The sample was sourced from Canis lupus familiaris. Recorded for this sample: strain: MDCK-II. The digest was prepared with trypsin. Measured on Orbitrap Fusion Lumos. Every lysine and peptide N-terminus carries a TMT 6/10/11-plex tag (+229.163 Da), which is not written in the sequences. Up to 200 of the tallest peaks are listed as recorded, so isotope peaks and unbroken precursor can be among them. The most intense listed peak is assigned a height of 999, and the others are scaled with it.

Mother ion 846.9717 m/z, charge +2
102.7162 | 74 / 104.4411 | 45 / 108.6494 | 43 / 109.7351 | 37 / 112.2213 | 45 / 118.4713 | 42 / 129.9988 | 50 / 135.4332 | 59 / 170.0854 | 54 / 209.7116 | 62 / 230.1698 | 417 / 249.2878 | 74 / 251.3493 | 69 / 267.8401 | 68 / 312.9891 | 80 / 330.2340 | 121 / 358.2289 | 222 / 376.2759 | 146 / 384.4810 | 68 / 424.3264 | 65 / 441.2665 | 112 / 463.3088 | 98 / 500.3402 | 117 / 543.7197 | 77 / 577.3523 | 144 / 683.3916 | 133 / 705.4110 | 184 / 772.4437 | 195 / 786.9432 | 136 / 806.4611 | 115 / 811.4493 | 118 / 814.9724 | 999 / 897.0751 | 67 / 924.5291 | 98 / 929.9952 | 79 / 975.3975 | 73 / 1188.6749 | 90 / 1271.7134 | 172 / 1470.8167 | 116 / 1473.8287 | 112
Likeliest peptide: QM[+15.9949]IEQLQNSK
Confidence: 99%
Modified residues: oxidation on M2; Molecular formula: C66[13C]8H127N17[15N]2O23S; Share of listed intensity explained: 58%; Bonds covered: 6 of 9; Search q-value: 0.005; Taxon: Canis lupus; Order not fixed by the main ion series: I3-L6
Peak identities: 814.9724: precursor-64^2; 230.1698: tag ion; 358.2289: b1; 705.4110: y4; 1271.7134: y9-64; 376.2759: y1; 577.3523: y3; 683.3916: b4-64; 330.2340: a1; 811.4493: b5-64; 441.2665: b2-64; 463.3088: y2; 1188.6749: y8